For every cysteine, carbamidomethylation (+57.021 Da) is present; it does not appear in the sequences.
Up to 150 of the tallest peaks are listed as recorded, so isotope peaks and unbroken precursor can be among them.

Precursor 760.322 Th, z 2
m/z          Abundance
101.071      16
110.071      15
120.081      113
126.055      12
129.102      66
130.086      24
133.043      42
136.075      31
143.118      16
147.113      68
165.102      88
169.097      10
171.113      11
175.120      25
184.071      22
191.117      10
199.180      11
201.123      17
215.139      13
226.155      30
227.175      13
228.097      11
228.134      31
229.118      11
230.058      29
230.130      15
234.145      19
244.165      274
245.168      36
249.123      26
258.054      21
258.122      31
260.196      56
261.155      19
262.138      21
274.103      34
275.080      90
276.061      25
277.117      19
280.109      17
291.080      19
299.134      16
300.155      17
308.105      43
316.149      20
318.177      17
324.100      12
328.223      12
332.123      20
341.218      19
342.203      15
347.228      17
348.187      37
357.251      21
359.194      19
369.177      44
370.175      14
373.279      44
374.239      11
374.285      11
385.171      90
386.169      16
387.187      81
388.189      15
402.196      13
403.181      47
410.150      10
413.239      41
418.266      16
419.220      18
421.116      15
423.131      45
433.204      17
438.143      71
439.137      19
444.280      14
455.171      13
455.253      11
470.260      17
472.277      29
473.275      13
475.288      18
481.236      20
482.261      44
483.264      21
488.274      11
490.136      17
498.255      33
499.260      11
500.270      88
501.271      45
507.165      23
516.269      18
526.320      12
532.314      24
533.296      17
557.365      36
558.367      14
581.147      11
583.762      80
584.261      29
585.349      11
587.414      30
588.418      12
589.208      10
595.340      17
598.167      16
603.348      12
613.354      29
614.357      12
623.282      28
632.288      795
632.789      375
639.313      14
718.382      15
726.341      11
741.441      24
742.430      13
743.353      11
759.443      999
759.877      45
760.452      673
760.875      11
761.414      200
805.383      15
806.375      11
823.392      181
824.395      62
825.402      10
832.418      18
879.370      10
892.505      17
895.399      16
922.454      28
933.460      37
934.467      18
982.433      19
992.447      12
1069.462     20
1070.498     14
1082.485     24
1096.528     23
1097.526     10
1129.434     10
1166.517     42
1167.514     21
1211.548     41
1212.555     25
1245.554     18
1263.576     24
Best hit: CNYCVPSGTYGNK
Conf.: confident, 99%
Modifications: only the fixed ones | Molecular formula: C63H94N18O22S2 | Source protein: Gibberellin-regulated protein 10 (GASA10, Q8LFM2) | Position in protein: 58-70 | Observed mass: 1518.629 Da | Order not fixed by the main ion series: C1-N2, G8-T9
Assignments:
147.113: y1
261.155: y2
318.177: y3
481.236: y4
639.313: y6
726.341: y7
823.392: y8
922.454: y9
1082.485: y10
1245.554: y11
623.282: y11^2+
275.080: b2
438.143: b3
598.167: b4
129.102: y1-H2O
130.086: y1-NH3
805.383: y8-H2O
258.054: b2-NH3
421.116: b3-NH3
581.147: b4-NH3
133.043: a1
410.150: a3
136.075: Imm-Y
824.395: y8 isotope
825.402: y8 2nd isotope
Probably co-isolated: WAPPSSGGGGASGGGYR [z=2] - y1 175.120, b2 258.122, y11 895.399, y12 982.433, b13 1069.462, y14 1166.517, y15 1263.576

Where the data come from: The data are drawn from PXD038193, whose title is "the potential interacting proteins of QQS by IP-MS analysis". Organism of origin: Arabidopsis thaliana. Recorded for this sample: material: anthers; time: flower stage 12-15; genotype: QQS overexpression (35S:QQS-Flag); extract: anti-FLAG immunoprecipitation. The enzyme used for digestion was trypsin. Tandem mass spectra were obtained on LTQ by means of HCD fragmentation.